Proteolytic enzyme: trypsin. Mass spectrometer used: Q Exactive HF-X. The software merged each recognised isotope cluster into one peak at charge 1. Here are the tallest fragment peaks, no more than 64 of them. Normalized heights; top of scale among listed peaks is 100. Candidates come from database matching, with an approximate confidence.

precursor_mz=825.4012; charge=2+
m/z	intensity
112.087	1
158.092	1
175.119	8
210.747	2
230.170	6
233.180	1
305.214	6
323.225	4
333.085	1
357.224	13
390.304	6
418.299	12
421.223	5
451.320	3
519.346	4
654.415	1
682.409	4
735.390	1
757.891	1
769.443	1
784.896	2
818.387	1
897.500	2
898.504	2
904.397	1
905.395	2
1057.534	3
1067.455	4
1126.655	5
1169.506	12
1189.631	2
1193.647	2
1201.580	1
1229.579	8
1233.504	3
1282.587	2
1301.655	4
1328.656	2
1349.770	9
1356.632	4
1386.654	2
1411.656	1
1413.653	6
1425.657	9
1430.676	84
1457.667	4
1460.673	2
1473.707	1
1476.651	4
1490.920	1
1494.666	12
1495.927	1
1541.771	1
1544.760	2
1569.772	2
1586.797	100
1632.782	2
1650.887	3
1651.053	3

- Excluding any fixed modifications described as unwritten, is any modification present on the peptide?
  Reportable modification: yes; a TMTpro tag on the N-terminus, carbamidomethylation on C6 and oxidation on M10.

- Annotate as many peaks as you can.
  m/z 112.087: imm R-17
m/z 158.092: y1-17
m/z 175.119: y1
m/z 305.214: intact tag
m/z 357.224: y3-64
m/z 390.304: a1
m/z 418.299: b1
m/z 421.223: y3
m/z 519.346: b2
m/z 654.415: a3
m/z 682.409: b3
m/z 769.443: b4
m/z 897.500: b5
m/z 898.504: b5 M+1
m/z 904.397: y8-64
m/z 905.395: y8-64 M+1
m/z 1057.534: b6
m/z 1067.455: y9-64
m/z 1201.580: a8
m/z 1229.579: b8
m/z 1328.656: b9
m/z 1457.667: b10-18

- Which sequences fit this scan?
  #1 [TMTpro]-ITYSQC[Carbamidomethyl]GDVM[Oxidation]R - 0.99

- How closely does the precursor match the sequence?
  That is an error of +0.3 ppm, since the calculated m/z is 825.4010.

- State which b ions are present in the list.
  b1, b2, b3, b4, b5, b6, b8 and b9.

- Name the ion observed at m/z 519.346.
  Ion b2 is the peak at m/z 519.346: the first 2 residues (IT), charge 1+.

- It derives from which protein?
  Calglandulin (MYL4, A0A9F2NPL7), residues 69 to 79.